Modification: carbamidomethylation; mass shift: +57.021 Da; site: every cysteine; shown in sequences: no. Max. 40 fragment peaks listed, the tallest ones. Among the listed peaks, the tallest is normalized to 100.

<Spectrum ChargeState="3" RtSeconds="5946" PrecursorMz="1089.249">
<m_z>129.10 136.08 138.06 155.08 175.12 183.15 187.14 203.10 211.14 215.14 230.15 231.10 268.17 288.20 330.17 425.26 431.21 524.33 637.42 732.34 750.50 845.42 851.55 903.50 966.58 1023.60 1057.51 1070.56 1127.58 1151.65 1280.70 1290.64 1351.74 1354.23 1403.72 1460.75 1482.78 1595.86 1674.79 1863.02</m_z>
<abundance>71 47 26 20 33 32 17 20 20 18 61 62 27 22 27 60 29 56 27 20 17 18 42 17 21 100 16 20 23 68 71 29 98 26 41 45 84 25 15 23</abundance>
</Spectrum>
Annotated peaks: 136.08 is imm Y; 155.08 is int(GP); 175.12 is y1; 183.15 is int(PL-CO); 187.14 is int(TL-CO); 203.10 is a2; 211.14 is int(PL); 215.14 is int(TL); 230.15 is int(TK); 231.10 is b2; 268.17 is int(LGP); 288.20 is y2; 330.17 is b3; 425.26 is y3; 431.21 is b4; 524.33 is y4; 637.42 is y5; 732.34 is int(PDWLGY); 750.50 is y6; 851.55 is y7; 903.50 is y16++; 966.58 is y8; 1023.60 is y9; 1070.56 is b9; 1127.58 is b10; 1151.65 is y10; 1280.70 is y11; 1290.64 is b11; 1351.74 is y12; 1354.23 is y24++; 1403.72 is b12; 1460.75 is b13; 1482.78 is y13; 1595.86 is y14; 1863.02 is y17
Leading candidate: TEVTKPDWLGYLGPLLMAEQGDTLIVHLR (very strong, 99%)
Backbone bonds with an ion: 23 of 28 | Protein's organism: Dicentrarchus labrax | Residues whose order the peaks leave open: T1-E2, P6-L9, P14-L15

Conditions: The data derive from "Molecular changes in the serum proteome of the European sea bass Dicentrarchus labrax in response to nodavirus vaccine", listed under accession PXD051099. Origin (species): Dicentrarchus labrax. Experimental condition: material: blood serum. Cleavage enzyme: trypsin. Source instrument: Orbitrap Exploris 480.